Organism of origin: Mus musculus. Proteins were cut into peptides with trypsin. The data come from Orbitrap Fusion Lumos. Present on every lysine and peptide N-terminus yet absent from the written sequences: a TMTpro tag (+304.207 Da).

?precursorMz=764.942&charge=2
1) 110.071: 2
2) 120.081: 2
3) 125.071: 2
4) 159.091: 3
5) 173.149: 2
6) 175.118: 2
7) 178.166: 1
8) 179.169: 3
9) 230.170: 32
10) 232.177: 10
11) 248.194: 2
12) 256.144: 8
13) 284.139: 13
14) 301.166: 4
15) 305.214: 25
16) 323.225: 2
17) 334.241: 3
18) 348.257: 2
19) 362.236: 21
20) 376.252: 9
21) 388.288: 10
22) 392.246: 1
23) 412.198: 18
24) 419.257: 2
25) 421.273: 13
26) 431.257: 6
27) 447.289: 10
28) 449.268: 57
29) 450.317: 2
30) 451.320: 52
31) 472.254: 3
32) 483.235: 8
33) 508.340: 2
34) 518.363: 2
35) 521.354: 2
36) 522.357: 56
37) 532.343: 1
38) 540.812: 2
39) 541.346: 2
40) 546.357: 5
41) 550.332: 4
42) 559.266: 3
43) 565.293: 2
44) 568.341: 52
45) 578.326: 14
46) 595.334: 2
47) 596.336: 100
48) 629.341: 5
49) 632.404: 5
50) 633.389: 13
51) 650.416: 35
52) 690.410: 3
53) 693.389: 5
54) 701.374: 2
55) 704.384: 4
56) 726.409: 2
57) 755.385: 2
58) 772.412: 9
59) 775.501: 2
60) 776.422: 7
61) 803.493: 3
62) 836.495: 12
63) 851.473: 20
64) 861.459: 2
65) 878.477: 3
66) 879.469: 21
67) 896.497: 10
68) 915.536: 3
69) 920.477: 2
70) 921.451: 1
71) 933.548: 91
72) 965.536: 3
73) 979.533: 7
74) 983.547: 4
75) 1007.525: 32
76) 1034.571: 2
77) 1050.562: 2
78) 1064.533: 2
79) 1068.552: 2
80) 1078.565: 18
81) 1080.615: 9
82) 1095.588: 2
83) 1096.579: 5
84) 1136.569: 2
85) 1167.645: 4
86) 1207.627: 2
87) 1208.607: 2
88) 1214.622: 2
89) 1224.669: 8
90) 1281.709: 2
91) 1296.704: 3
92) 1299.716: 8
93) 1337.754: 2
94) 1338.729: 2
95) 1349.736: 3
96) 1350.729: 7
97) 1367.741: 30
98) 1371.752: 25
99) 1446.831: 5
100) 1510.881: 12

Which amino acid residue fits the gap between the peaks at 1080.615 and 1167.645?
The gap equals 87.030 and corresponds to serine (S), which has a residue mass of 87.032.

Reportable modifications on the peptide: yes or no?
No, none.

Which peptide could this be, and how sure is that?
GSFPWQAK
Probability: 0.99

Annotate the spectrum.
451.32 (y1); 522.36 (y2); 650.42 (y3); 836.50 (y4); 933.55 (y5); 1080.62 (y6); 540.81 (y6++); 1167.65 (y7); 362.24 (b1); 449.27 (b2); 596.34 (b3); 693.39 (b4); 879.47 (b5); 1007.53 (b6); 1078.57 (b7); 632.40 (y3-H2O); 633.39 (y3-NH3); 431.26 (b2-H2O); 578.33 (b3-H2O); 861.46 (b5-H2O); 334.24 (a1); 421.27 (a2); 568.34 (a3); 851.47 (a5); 979.53 (a6); 1050.56 (a7); 256.14 (internal PW-CO); 284.14 (internal PW); 412.20 (internal PWQ); 483.24 (internal PWQA); 559.27 (internal FPWQ); 120.08 (imm F); 159.09 (imm W); 305.21 (whole tag)

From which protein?
Haptoglobin (Hp, Q61646), residues 112 to 119.

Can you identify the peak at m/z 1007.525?
The m/z 1007.525 peak is b6, meaning the first 6 residues (GSFPWQ), charge 1+.

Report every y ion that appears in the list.
y1, y2, y3, y4, y5, y6 and y7.